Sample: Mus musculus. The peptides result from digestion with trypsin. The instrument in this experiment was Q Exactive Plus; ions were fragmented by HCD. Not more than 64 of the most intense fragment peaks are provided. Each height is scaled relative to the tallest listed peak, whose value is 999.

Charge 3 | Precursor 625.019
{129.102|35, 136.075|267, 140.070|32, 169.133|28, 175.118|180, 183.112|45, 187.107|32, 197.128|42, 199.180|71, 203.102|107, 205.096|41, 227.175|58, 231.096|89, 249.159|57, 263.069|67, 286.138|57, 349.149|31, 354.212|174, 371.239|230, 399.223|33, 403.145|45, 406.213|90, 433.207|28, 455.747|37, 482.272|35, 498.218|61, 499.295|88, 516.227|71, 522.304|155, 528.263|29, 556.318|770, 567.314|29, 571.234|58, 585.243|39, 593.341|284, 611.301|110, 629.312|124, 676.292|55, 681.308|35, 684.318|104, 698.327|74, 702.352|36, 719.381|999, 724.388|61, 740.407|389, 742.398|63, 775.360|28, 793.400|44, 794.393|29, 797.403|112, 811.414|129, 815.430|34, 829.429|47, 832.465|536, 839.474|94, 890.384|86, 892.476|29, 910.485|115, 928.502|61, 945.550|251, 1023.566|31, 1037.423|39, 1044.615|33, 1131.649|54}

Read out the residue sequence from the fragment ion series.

For the precursor at m/z 625.019 in charge state 3+, the neutral mass is 1872.035 Da.

y ladder from the C-terminus, baseline water + proton = 19.018:
y1 175.118: +156.100 = R
y3 371.239: +196.121 = possibly P + V (order not shown)
y4 499.295: +128.056 = Q
y5 556.318: +57.023 = G
y6 719.381: +163.063 = Y
y7 832.465: +113.084 = L/I
y8 945.550: +113.085 = L/I
y9 1044.615: +99.065 = V
y10 1131.649: +87.034 = S
How far from the last y ion to MH+? 741.39 = an unassigned stretch

The b-ion series, read from the N-terminus, with a start of 1.007 (one proton):
b2 231.096: +230.089 = possibly E + T (order not shown)
b4 403.145: +172.049 = possibly D + G (order not shown)
b5 516.227: +113.082 = L/I
b6 629.312: +113.085 = L/I
b7 742.398: +113.086 = L/I
b8 829.429: +87.031 = S
b9 928.502: +99.073 = V

Partial sequence: [230.089][172.049]LLLSVLLYGQ[196.121]R. L stands for leucine or isoleucine, which have the same mass.

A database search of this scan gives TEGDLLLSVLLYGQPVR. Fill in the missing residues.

TE accounts for the 230.089 gap (calc. 230.090).
GD accounts for the 172.049 gap (calc. 172.048).
PV accounts for the 196.121 gap (calc. 196.121).
Total: 1872.036 Da calculated, 1872.035 Da from the precursor.

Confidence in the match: 0.99
Assigned peaks:
| m/z | ion |
|---|---|
| 719.381 | y6 |
| 556.318 | y5 |
| 832.465 | y7 |
| 136.075 | imm. Y |
| 945.550 | y8 |
| 371.239 | y3 |
| 175.118 | y1 |
| 354.212 | y3-17 |
| 811.414 | b8-18 |
| 629.312 | b6 |
| 910.485 | b9-18 |
| 611.301 | b6-18 |
| 203.102 | a2 |
| 231.096 | b2 |
| 499.295 | y4 |
| 516.227 | b5 |
| 199.180 | LL-28 internal |
| 742.398 | b7 |
| 724.388 | b7-18 |
| 928.502 | b9 |
| 498.218 | b5-18 |
| 227.175 | LL internal |
| 286.138 | GDL internal |
| 1131.649 | y10 |
| 829.429 | b8 |
| 403.145 | b4 |
| 197.128 | PV internal |
| 702.352 | y6-17 |
| 482.272 | y4-17 |
| 1044.615 | y9 |
| 399.223 | GDLL internal |
| 187.107 | SV internal |
| 1023.566 | b10-18 |
| 349.149 | YGQ internal |
| 169.133 | PV-28 internal |
Probably mixed in: FGVEQDVDM(+15.99)VFASFIR, 3+, precursor 625.97. Ions: b2 205.096, b4 433.207, y4 522.304, y5 593.341, b6 676.292, y6 740.407, b7 775.360, y7 839.474, b8 890.384, b9 1037.423